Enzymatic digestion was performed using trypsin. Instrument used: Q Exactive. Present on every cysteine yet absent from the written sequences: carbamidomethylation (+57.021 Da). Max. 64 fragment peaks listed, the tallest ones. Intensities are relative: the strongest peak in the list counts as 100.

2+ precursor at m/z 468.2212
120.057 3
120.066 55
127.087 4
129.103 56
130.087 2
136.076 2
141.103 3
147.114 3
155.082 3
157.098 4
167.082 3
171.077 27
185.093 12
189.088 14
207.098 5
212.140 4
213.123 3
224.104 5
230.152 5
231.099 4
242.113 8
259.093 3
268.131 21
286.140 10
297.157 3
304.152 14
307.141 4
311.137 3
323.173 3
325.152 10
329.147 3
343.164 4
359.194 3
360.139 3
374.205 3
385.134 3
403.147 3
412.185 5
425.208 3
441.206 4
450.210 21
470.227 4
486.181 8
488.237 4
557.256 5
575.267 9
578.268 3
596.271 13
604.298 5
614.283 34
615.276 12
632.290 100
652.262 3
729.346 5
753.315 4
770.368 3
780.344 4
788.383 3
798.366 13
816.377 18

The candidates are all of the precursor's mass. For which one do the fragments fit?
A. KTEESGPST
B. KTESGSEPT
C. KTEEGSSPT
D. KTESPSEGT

Best fit: A
b and y ions that find a matching peak: 10 for A, 4 for B, 7 for C and 4 for D.

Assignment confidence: 0.99
Annotation: 120.066 (y1) | 127.087 (int GP-CO) | 155.082 (int GP) | 157.098 (int PS-CO) | 167.082 (int PS-H2O) | 185.093 (int PS) | 189.088 (y2-H2O) | 207.098 (y2) | 212.140 (b2-H2O) | 213.123 (b2-NH3) | 224.104 (int SGP-H2O) | 230.152 (b2) | 231.099 (int TE) | 242.113 (int SGP) | 259.093 (int EE) | 286.140 (y3-H2O) | 304.152 (y3) | 329.147 (int SGPS) | 343.164 (y4-H2O) | 359.194 (b3) | 360.139 (int TEE) | 403.147 (int EESG) | 470.227 (b4-H2O) | 488.237 (b4) | 557.256 (b5-H2O) | 575.267 (b5) | 604.298 (a6) | 614.283 (b6-H2O) | 632.290 (b6) | 729.346 (b7) | 788.383 (a8) | 798.366 (b8-H2O) | 816.377 (b8)